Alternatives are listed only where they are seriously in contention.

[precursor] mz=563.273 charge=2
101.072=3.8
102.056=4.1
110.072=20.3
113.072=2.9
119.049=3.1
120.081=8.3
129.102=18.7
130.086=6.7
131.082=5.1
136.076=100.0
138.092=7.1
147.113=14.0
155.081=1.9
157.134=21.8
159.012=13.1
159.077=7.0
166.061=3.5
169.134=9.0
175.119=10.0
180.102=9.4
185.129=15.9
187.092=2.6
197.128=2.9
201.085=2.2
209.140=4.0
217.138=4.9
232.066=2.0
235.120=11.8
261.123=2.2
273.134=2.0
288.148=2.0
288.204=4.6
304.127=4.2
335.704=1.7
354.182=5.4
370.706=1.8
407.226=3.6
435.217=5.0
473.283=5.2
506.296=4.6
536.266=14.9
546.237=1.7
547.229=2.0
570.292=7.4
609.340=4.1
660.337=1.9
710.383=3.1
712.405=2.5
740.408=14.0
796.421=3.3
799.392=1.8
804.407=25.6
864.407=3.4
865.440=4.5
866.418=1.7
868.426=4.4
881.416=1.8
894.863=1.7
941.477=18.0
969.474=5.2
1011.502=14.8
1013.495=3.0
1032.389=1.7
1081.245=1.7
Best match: GTYPHYM(ox)LK (almost certain, 99%)
Modifications: oxidation on M7 | Explained intensity: 47% | Cleavages seen: 6 of 8
Peak annotations:
101.072=3.8 <?>
102.056=4.1 <?>
110.072=20.3 <imm. H>
113.072=2.9 <?>
119.049=3.1 <?>
120.081=8.3 <?>
129.102=18.7 <y1-H2O+>
130.086=6.7 <y1-NH3+>
131.082=5.1 <a2+>
136.076=100.0 <imm. Y>
138.092=7.1 <?>
147.113=14.0 <y1+>
155.081=1.9 <?>
157.134=21.8 <?>
159.012=13.1 <?>
159.077=7.0 <b2+>
166.061=3.5 <?>
169.134=9.0 <?>
175.119=10.0 <?>
180.102=9.4 <?>
185.129=15.9 <?>
187.092=2.6 <?>
197.128=2.9 <?>
201.085=2.2 <?>
209.140=4.0 <?>
217.138=4.9 <?>
232.066=2.0 <?>
235.120=11.8 <?>
261.123=2.2 <?>
273.134=2.0 <?>
288.148=2.0 <?>
288.204=4.6 <?>
304.127=4.2 <b3-H2O+>
335.704=1.7 <?>
354.182=5.4 <y5++>
370.706=1.8 <?>
407.226=3.6 <y3+>
435.217=5.0 <?>
473.283=5.2 <?>
506.296=4.6 <y4-CH4SO+>
536.266=14.9 <?>
546.237=1.7 <?>
547.229=2.0 <?>
570.292=7.4 <y4+>
609.340=4.1 <?>
660.337=1.9 <?>
710.383=3.1 <?>
712.405=2.5 <?>
740.408=14.0 <y6-CH4SO+>
796.421=3.3 <?>
799.392=1.8 <?>
804.407=25.6 <y6+>
864.407=3.4 <?>
865.440=4.5 <?>
866.418=1.7 <?>
868.426=4.4 <?>
881.416=1.8 <?>
894.863=1.7 <?>
941.477=18.0 <?>
969.474=5.2 <?>
1011.502=14.8 <?>
1013.495=3.0 <?>
1032.389=1.7 <?>
1081.245=1.7 <?>

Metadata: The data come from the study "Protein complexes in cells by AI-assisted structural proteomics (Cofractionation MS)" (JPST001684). Material from Bacillus subtilis subsp. subtilis str. 168 was analysed. Sample conditions: strain: 168. For digestion, trypsin was used. Instrument of acquisition: Q Exactive.